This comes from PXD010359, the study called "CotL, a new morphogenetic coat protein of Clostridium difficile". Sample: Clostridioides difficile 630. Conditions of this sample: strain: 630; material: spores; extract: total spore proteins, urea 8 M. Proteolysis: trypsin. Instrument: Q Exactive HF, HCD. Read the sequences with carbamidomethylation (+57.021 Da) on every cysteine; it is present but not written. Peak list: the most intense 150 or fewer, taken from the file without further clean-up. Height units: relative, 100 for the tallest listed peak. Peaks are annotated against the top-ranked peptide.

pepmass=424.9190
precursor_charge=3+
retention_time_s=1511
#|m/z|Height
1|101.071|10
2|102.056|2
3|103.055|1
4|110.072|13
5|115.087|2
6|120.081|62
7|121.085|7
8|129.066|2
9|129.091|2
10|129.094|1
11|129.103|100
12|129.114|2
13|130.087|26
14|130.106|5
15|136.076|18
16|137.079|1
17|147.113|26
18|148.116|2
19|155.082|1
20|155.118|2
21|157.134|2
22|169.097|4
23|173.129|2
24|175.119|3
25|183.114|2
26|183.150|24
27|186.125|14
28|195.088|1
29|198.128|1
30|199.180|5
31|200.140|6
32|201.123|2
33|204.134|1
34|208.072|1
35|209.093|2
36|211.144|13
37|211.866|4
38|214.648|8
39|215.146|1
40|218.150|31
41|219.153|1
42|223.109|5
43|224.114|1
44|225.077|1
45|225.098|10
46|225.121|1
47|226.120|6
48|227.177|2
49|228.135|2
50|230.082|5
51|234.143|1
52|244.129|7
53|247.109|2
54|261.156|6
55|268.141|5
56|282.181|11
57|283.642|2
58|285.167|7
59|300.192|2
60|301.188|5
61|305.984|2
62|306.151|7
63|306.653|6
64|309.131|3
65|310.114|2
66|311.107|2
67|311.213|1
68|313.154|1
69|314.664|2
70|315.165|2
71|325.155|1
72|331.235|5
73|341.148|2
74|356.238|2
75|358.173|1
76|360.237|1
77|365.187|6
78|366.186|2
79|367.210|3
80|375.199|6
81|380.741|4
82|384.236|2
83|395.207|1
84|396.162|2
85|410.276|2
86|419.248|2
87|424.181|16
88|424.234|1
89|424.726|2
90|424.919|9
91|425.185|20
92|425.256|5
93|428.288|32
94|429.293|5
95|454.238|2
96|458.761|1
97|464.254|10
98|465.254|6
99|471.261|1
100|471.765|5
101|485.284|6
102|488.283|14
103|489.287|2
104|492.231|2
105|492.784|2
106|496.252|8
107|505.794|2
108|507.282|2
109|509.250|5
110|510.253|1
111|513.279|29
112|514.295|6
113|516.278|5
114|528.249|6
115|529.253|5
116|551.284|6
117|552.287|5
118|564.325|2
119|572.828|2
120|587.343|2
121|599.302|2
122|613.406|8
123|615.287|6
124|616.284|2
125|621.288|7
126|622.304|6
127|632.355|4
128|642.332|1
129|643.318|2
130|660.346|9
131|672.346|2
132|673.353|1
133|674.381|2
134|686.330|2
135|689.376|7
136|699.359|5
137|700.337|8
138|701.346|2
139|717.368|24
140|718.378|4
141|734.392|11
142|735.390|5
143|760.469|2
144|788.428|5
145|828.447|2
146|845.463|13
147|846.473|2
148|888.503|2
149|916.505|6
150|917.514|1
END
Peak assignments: 147.113: y1 +K, 218.150: y2 +A, 331.235: y3 +I, 428.288: y4 +P, 214.648: y4++, 613.406: y6 +GK, 760.469: y7 +F, 380.741: y7++, 285.167: b2 +QR, 384.236: b3 +V, 513.279: b4 +Q[Deamidated], 660.346: b5 +F, 717.368: b6 +G, 845.463: b7 +K, 471.765: b8++ +P, 129.103: y1-H2O, 130.087: y1-NH3, 200.140: y2-H2O, 201.123: y2-NH3, 410.276: y4-H2O, 268.141: b2-NH3, 367.210: b3-NH3, 496.252: b4-NH3, 642.332: b5-H2O, 643.318: b5-NH3, 699.359: b6-H2O, 700.337: b6-NH3, 101.071: a1, 356.238: a3, 485.284: a4, 632.355: a5, 689.376: a6, 419.248: p-NH3+++, 424.919: p+++, 183.150: PI-CO internal, 186.125: GK internal, 211.144: PI internal, 282.181: PIA internal, 120.081: F immonium, 129.114: R immonium, 121.085: F immonium M+1, 130.106: y1-H2O M+1, 148.116: y1 M+1, 219.153: y2 M+1, 425.256: p+++ M+1, 429.293: y4 M+1, 701.346: b6-NH3 M+1, 846.473: b7 M+1
First choice: QRVQ[Deamidated]FGKPIAK
Match probability: 99%
Modified residues: deamidation on Q4
Formula: C58H97N17O15
Calculated monoisotopic mass: 1271.7350 Da
Precursor error: +0.1 ppm
Explained intensity: 60%
Backbone bonds with an ion: 9 of 10
Source protein: Acyl-CoA dehydrogenase, short-chain specific (acdB, Q188I5)
Position in protein: 265-275
Protein's organism: Clostridioides difficile
Observed mass: 1271.735 Da